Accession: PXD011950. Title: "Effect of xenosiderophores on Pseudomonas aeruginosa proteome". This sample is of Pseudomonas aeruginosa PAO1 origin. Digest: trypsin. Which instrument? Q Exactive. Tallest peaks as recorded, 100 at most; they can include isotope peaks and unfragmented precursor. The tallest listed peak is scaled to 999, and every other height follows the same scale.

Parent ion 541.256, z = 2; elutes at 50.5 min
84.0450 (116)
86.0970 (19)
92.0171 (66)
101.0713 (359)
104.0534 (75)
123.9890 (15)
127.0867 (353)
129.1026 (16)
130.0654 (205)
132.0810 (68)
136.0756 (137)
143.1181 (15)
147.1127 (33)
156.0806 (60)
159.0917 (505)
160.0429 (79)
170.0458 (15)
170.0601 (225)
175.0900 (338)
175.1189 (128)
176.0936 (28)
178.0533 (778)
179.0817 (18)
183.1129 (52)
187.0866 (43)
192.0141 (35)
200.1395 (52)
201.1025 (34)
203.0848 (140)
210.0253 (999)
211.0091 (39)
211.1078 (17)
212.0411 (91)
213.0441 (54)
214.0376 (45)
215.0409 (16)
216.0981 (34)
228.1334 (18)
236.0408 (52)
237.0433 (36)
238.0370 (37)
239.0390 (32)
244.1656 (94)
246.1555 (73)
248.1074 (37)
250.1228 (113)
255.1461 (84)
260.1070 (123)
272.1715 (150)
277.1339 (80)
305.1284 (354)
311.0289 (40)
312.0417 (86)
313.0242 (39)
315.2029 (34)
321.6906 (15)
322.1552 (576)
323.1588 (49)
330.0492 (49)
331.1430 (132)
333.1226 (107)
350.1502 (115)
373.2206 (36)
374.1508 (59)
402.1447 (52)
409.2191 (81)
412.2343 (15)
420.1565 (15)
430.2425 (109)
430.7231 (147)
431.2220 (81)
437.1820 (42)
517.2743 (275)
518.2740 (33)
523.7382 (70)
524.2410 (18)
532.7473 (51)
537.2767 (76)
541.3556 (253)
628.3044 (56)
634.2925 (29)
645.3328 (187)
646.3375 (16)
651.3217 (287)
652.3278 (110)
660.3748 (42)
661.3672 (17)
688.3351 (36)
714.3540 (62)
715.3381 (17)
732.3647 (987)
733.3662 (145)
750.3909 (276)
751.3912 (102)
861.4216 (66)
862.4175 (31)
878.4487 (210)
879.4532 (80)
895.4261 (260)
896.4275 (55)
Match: WYSQSGTPR - 99%
Mods: none
Calculated monoisotopic mass: 1080.4989 Da
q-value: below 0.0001
Protein: Aminopeptidase N (pepN, Q9HZC5)
Residues: 445-453
Organism: Pseudomonas aeruginosa
Explained peaks:
* 84.0450 = imm(Q-NH3)
* 101.0713 = imm(Q)
* 136.0756 = imm(Y)
* 159.0917 = imm(W)
* 175.1189 = y1
* 255.1461 = y2-NH3
* 272.1715 = y2
* 322.1552 = a2
* 323.1588 = a2 M+1
* 350.1502 = b2
* 373.2206 = y3
* 412.2343 = y4-H2O
* 430.2425 = y4
* 437.1820 = b3
* 517.2743 = y5
* 518.2740 = y5 M+1
* 532.7473 = p-NH3++
* 628.3044 = y6-NH3
* 645.3328 = y6
* 646.3375 = y6 M+1
* 714.3540 = y7-H2O
* 715.3381 = y7-NH3
* 732.3647 = y7
* 733.3662 = y7 M+1
* 895.4261 = y8
* 896.4275 = y8 M+1